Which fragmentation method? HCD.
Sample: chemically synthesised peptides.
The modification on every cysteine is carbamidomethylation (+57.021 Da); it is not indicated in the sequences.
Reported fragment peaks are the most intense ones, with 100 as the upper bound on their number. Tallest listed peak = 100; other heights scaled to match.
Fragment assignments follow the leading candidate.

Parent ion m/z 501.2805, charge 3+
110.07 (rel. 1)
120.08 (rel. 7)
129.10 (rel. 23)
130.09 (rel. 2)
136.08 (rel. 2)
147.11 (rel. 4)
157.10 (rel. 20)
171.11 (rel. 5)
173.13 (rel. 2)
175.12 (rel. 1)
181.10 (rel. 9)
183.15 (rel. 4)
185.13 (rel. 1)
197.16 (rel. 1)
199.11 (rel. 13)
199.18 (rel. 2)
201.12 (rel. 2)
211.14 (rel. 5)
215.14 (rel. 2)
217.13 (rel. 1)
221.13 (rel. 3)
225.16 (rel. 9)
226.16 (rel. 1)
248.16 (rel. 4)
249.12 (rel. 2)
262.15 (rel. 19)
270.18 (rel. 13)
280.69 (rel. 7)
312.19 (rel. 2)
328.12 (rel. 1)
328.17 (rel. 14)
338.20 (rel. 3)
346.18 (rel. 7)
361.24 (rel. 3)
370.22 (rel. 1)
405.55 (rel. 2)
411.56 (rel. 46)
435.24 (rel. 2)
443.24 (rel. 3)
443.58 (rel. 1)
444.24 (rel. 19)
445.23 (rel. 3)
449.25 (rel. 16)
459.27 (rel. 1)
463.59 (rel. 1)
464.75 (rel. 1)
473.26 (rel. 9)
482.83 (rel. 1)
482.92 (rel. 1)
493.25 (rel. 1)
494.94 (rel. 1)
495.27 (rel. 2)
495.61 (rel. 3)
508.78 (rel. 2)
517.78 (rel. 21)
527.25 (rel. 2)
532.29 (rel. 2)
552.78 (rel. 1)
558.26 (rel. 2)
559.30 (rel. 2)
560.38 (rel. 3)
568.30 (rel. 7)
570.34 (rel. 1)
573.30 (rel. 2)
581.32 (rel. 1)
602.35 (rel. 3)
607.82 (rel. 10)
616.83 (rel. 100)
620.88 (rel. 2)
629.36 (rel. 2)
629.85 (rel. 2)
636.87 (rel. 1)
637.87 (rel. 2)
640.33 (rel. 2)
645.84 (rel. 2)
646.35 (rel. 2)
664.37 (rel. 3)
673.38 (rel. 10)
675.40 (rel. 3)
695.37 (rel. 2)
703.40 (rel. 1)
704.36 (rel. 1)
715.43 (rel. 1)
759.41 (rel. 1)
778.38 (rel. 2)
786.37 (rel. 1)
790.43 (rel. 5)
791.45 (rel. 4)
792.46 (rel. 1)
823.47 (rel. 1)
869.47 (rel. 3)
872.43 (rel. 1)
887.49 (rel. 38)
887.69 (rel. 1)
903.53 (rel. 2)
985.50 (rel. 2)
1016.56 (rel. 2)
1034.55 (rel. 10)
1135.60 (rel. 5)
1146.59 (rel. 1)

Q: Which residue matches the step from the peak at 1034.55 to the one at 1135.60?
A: Gap of 101.05 observed, consistent with residue mass 101.05 for threonine (T).

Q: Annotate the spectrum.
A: 616.83 is y11^2 | 411.56 is y11^3 | 887.49 is y8 | 129.10 is a2 | 517.78 is y9^2 | 157.10 is b2 | 444.24 is y8^2 | 449.25 is y12^3 | 328.17 is PTF-H2O internal | 270.18 is b3 | 199.11 is PT internal | 1034.55 is y9 | 607.82 is y11-H2O^2 | 181.10 is PT-H2O internal | 346.18 is PTF internal | 568.30 is y10^2 | 120.08 is immonium F | 280.69 is y5^2 | 171.11 is PT-CO internal | 790.43 is y7 | 211.14 is LP internal | 1135.60 is y10 | 183.15 is LP-CO internal | 147.11 is y1 | 248.16 is y2 | 221.13 is TF-CO internal | 869.47 is y8-H2O | 361.24 is y3 | 560.38 is y5 | 664.37 is y12-H2O^2 | 338.20 is y6^2 | 675.40 is y6 | 249.12 is TF internal | 495.27 is p-H2O^3 | 215.14 is LT internal | 559.30 is y10-H2O^2 | 558.26 is PTFPD internal | 508.78 is y9-H2O^2 | 435.24 is y8-H2O^2 | 640.33 is PDDAKL internal | 527.25 is PDDAK internal | 312.19 is LPT internal | 130.09 is y1-NH3 | 328.12 is PDD internal

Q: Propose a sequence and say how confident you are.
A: GVLPTFPDDAKLTK, high, 99%